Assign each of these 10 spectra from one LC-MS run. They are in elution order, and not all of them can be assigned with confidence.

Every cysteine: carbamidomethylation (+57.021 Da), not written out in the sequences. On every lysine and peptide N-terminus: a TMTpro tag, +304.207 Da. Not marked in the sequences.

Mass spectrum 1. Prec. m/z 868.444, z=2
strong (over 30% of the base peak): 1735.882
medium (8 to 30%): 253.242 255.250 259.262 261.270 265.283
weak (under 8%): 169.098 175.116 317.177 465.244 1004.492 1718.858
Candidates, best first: {"CPAVWNGSGAVSAR": "60%"}
Observed mass: 1734.873 Da
Peaks accounted for: 175.116 -> y1 | 465.244 -> b1 | 1004.492 -> y10 | 1735.882 -> precursor

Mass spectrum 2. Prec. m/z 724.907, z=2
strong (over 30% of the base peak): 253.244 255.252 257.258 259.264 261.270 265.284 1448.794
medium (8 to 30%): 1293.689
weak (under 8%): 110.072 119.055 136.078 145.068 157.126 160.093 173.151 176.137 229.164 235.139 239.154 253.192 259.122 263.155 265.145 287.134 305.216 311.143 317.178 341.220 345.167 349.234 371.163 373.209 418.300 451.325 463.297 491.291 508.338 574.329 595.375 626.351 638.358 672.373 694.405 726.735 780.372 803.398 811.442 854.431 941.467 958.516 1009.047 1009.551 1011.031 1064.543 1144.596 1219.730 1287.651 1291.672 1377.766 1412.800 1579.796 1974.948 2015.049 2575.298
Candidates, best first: {"WFSESGK": "90%"}
Modified residues: only the fixed ones | Observed mass: 1447.799 Da
Peaks accounted for: 463.297 -> a1 | 491.291 -> b1 | 508.338 -> y2 | 595.375 -> y3 | 638.358 -> b2 | 811.442 -> y5 | 854.431 -> b4 | 941.467 -> b5 | 958.516 -> y6 | 1448.794 -> precursor

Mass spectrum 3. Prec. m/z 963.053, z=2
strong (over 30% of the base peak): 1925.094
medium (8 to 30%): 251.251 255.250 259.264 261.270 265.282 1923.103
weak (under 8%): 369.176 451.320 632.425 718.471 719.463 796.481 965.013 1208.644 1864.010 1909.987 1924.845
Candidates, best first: {"TILSPSGSCGPIK": "90%"}
Modified residues: only the fixed ones | Observed mass: 1924.091 Da
Peaks accounted for: 451.320 -> y1 | 632.425 -> b3 | 718.471 -> y4 | 719.463 -> b4 | 1925.094 -> precursor

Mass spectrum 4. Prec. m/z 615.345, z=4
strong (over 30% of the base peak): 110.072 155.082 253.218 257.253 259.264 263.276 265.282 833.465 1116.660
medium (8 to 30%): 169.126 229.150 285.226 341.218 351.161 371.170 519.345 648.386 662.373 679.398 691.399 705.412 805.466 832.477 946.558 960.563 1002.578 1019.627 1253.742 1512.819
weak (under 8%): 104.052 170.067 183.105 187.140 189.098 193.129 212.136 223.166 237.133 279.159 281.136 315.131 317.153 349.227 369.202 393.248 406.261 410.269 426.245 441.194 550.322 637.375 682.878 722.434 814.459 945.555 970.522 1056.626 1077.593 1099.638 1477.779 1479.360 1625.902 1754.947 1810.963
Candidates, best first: {"TLEGQLMQHPGLGIPRPGPR": "99%"}
Modified residues: only the fixed ones | Observed mass: 2457.351 Da
Peaks accounted for: 104.052 -> immonium M | 110.072 -> immonium H | 155.082 -> int PG | 315.131 -> int EGQ | 341.218 -> int GLGI | 406.261 -> b1 | 426.245 -> y4 | 519.345 -> b2 | 550.322 -> y11-NH3(2+) | 648.386 -> b3 | 662.373 -> y6-NH3 | 679.398 -> y6 | 682.878 -> y13-NH3(2+) | 691.399 -> y13(2+) | 705.412 -> b4 | 832.477 -> y8-NH3 | 833.465 -> b5 | 945.555 -> y9-NH3 | 946.558 -> b6 | 970.522 -> y18(2+) | 1002.578 -> y10-NH3 | 1077.593 -> b7 | 1099.638 -> y11-NH3 | 1116.660 -> y11 | 1512.819 -> y14 | 1625.902 -> y15 | 1810.963 -> y17

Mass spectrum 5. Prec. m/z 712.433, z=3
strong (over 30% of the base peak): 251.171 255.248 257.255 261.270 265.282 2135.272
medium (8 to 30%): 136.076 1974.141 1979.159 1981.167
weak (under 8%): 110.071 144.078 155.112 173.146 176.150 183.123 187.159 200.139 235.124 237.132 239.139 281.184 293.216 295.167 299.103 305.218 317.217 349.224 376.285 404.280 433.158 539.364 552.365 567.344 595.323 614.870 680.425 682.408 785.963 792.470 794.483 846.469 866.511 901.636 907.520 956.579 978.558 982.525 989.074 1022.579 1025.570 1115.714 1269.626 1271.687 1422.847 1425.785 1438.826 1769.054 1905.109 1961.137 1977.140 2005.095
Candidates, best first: {"VYINLDKETK": "90%"}
Modified residues: only the fixed ones | Observed mass: 2134.277 Da
Peaks accounted for: 136.076 -> immonium Y | 376.285 -> a1 | 404.280 -> b1 | 552.365 -> y2 | 567.344 -> b2 | 614.870 -> y5(2+) | 680.425 -> b3 | 792.470 -> b8(2+) | 866.511 -> y9(2+) | 1022.579 -> b6 | 1438.826 -> y7-NH3 | 2135.272 -> precursor

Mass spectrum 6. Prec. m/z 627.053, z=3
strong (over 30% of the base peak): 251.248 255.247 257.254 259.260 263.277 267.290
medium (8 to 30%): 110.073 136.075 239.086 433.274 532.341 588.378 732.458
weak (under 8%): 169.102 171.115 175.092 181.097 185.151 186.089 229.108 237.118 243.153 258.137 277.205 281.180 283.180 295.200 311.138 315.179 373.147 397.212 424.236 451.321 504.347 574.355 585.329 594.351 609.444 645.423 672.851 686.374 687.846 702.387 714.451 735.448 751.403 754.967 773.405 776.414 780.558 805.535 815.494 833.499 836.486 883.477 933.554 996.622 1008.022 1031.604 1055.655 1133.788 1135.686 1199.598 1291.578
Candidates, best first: {"QVISTLPTFHK": "90%"}
Modified residues: only the fixed ones | Observed mass: 1878.137 Da
Peaks accounted for: 110.073 -> immonium H | 433.274 -> b1 | 451.321 -> y1 | 504.347 -> a2 | 532.341 -> b2 | 588.378 -> y2 | 645.423 -> b3 | 714.451 -> b4-H2O | 732.458 -> b4 | 735.448 -> y3 | 815.494 -> b5-H2O | 833.499 -> b5 | 836.486 -> y4 | 933.554 -> y5

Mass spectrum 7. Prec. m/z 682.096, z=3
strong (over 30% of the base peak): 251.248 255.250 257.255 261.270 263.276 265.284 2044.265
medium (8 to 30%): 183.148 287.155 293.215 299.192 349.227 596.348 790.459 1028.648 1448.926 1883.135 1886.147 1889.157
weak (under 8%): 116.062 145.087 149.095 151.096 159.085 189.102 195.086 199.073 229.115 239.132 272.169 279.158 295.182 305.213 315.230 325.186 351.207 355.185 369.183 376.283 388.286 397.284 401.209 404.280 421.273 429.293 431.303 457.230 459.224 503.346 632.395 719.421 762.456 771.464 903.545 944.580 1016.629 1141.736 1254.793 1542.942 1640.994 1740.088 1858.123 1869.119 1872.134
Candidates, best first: {"VVESALIKPINPR": "90%"}
Modified residues: only the fixed ones | Observed mass: 2043.266 Da
Peaks accounted for: 272.169 -> y2 | 305.213 -> intact tag | 369.183 -> y3-NH3 | 376.283 -> a1 | 404.280 -> b1 | 503.346 -> b2 | 596.348 -> y5 | 632.395 -> b3 | 719.421 -> b4 | 762.456 -> y11-H2O(2+) | 771.464 -> y11(2+) | 790.459 -> b5 | 903.545 -> b6 | 1016.629 -> b7 | 1028.648 -> y6 | 1141.736 -> y7 | 1448.926 -> b8 | 1640.994 -> y12 | 2044.265 -> precursor

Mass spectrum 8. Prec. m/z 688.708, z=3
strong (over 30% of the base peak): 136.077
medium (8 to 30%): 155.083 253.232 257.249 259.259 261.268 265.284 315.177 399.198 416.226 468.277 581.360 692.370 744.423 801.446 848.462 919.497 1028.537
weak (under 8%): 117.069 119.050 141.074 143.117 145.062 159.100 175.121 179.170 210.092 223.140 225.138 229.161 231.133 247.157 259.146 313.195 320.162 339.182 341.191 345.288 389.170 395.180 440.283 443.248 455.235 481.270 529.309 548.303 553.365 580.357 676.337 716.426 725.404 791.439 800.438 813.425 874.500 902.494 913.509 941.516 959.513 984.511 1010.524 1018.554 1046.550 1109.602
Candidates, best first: {"YLYGTGSVAGVYLPGSR": "99%"}
Modified residues: only the fixed ones | Observed mass: 2063.102 Da
Peaks accounted for: 136.077 -> immonium Y | 145.062 -> int GS | 155.083 -> int PG | 175.121 -> y1 | 320.162 -> int GVY | 399.198 -> y4-NH3 | 416.226 -> y4 | 440.283 -> a1 | 468.277 -> b1 | 529.309 -> y5 | 553.365 -> a2 | 581.360 -> b2 | 692.370 -> y6 | 716.426 -> a3 | 744.423 -> b3 | 791.439 -> y7 | 801.446 -> b4 | 848.462 -> y8 | 874.500 -> a5 | 902.494 -> b5 | 919.497 -> y9 | 959.513 -> b6 | 1018.554 -> a7 | 1028.537 -> b7-H2O | 1046.550 -> b7

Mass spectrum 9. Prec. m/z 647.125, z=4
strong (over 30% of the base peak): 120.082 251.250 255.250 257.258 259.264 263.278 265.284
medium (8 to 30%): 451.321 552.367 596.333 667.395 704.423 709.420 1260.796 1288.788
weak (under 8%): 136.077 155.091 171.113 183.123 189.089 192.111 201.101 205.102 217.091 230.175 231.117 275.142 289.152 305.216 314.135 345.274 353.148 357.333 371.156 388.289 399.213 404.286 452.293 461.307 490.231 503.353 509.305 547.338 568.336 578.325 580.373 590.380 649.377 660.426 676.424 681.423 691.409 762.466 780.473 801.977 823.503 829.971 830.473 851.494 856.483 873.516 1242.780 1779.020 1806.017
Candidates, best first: {"FGSLFKPTDGFLDTK": "99%"}
Modified residues: only the fixed ones | Observed mass: 2584.471 Da
Peaks accounted for: 120.082 -> immonium F | 305.216 -> intact tag | 314.135 -> int PTD | 371.156 -> int PTDG | 451.321 -> y1 | 509.305 -> b2 | 552.367 -> y2 | 568.336 -> a3 | 578.325 -> b3-H2O | 596.333 -> b3 | 649.377 -> y3-H2O | 667.395 -> y3 | 681.423 -> a4 | 691.409 -> b4-H2O | 709.420 -> b4 | 762.466 -> y4-H2O | 780.473 -> y4 | 829.971 -> b10(2+) | 856.483 -> b5 | 1260.796 -> a6 | 1288.788 -> b6 | 1806.017 -> b11

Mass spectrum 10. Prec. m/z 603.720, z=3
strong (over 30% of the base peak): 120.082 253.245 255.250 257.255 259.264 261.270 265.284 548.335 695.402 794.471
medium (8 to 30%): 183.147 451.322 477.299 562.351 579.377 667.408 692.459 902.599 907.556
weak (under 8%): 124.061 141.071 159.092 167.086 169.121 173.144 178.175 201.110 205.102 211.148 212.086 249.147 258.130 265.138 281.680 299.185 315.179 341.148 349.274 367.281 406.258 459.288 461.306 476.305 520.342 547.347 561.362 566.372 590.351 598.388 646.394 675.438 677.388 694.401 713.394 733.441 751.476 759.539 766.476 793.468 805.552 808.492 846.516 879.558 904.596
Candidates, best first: {"TAAFVLPILQK": "99%"}
Modified residues: only the fixed ones | Observed mass: 1808.138 Da
Peaks accounted for: 120.082 -> immonium F | 281.680 -> y2-NH3(2+) | 406.258 -> b1 | 451.322 -> y1 | 459.288 -> b2-H2O | 477.299 -> b2 | 520.342 -> a3 | 548.335 -> b3 | 562.351 -> y2-NH3 | 579.377 -> y2 | 667.408 -> a4 | 675.438 -> y3-NH3 | 677.388 -> b4-H2O | 692.459 -> y3 | 695.402 -> b4 | 766.476 -> a5 | 794.471 -> b5 | 805.552 -> y4 | 879.558 -> a6 | 902.599 -> y5 | 907.556 -> b6

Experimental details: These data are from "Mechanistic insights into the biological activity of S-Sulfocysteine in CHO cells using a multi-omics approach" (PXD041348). Species of origin: Cricetulus griseus. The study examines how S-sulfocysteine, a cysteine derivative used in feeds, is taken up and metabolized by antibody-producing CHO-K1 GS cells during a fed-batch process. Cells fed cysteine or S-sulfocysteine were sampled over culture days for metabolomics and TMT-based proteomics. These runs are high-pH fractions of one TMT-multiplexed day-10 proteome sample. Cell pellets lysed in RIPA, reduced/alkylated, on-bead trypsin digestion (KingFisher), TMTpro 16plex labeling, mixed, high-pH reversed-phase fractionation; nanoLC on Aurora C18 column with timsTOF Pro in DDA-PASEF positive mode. Protease for the digest: trypsin. Acquired on timsTOF Pro.